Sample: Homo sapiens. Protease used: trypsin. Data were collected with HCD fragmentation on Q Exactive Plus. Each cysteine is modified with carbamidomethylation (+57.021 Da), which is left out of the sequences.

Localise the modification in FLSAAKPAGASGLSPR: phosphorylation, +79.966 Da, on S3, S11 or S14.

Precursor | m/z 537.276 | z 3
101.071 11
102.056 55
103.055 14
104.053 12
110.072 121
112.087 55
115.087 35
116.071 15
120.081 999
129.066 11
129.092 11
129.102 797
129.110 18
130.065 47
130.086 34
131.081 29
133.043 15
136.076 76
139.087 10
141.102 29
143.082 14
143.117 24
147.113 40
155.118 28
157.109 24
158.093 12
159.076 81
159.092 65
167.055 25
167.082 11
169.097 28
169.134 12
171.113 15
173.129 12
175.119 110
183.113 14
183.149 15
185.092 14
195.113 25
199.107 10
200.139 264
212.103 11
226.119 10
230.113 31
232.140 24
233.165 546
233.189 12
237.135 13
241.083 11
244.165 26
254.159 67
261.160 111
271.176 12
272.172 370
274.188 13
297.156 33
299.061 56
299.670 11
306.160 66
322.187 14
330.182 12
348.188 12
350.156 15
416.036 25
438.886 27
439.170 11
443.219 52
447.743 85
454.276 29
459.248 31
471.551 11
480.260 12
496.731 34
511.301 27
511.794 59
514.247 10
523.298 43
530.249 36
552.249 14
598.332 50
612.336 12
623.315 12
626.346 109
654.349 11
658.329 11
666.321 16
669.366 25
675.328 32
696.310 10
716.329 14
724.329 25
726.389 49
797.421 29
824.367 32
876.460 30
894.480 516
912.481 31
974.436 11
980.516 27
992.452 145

Modification site S14, peptide FLSAAKPAGASGLS(ph)PR. Ion(s) y3 at 439.170 and y4 at 552.249: match for S14, no match for S11. Agreement with y10++ at 496.731, y8 at 824.367 and y10 at 992.452 is found for S14 but not for S3.

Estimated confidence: 0.99
Fragment ions:
y1 175.119
y2 272.172
y3 439.170
y4 552.249
y6 696.310
y8 824.367
y10 992.452
y10++ 496.731
y14++ 675.328
b2 261.160
b3 348.188
y1-H2O 157.109
y1-NH3 158.093
y2-H2O 254.159
y4-H3PO4 454.276
y5-H3PO4 511.301
y6-H3PO4 598.332
y6-H3PO4++ 299.670
y7-H3PO4 669.366
y8-H3PO4 726.389
y9-H3PO4 797.421
y10-H3PO4 894.480
y10-H2O 974.436
y10-H3PO4++ 447.743
y11-H3PO4++ 511.794
y14-H3PO4++ 626.346
y14-H2O++ 666.321
b3-H2O 330.182
a2 233.165
AG-CO internal 101.071
AA-CO internal 115.087
AG internal 129.066
SA-CO internal 131.081
PA-CO internal 141.102
AA internal 143.082
GL-CO internal 143.117
SA internal 159.076
PA internal 169.097
GL internal 171.113
AK internal 200.139
SAA-H2O internal 212.103
PAG internal 226.119
SAA internal 230.113
AAK internal 271.176
PAGA internal 297.156
imm(R-NH3) 112.087
imm(F) 120.081